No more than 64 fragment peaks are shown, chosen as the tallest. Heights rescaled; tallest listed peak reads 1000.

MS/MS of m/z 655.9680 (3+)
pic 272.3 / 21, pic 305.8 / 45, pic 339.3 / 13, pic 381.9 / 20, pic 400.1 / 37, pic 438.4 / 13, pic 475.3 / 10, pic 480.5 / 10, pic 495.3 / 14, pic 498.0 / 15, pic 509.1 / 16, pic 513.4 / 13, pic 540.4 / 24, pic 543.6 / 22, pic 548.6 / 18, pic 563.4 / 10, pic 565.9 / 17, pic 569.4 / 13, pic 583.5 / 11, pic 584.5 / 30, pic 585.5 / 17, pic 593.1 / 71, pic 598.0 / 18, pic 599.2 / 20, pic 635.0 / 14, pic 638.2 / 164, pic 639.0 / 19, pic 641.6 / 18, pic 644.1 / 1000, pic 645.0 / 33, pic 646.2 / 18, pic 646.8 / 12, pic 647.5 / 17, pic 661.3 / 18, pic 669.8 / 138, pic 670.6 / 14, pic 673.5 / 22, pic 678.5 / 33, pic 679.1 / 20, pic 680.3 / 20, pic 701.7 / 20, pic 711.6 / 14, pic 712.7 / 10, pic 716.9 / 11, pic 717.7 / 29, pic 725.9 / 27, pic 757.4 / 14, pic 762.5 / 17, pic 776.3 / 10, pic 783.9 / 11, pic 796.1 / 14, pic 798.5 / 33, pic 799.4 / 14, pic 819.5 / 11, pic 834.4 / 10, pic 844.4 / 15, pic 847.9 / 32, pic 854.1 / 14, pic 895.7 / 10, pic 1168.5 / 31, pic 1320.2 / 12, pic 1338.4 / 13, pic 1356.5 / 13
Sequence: SGDGT[+79.9663]ISINDGASTPLQPR - long shot; else SGDGTIS[+79.9663]INDGASTPLQPR - long shot; else S[+79.9663]GDGTISINDGASTPLQPR - long shot
The site of the modification is ambiguous.
Measured neutral mass: 1964.882 Da
Fragment ions, assuming the first:
y2 +PR 272.3
y5 2+ +PLQ 305.8
y7 +ST 798.5
b12 1168.5
y14-H2O 2+ 725.9
b11-H2O 2+ 540.4
b14-H2O 2+ or y13-H2O 2+ 669.8
y7 isotope 799.4

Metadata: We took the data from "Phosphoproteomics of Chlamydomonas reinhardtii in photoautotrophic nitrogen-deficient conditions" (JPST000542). Sample details: organism: Chlamydomonas reinhardtii; material: cells; genotype: wild type; medium: photoautotrophic, nitrogen-deficient, air with 5% CO2. Enzyme used for proteolysis: trypsin. What were the spectra measured on? LTQ Orbitrap. Low-resolution MS/MS; allow 0.5 m/z on fragment masses.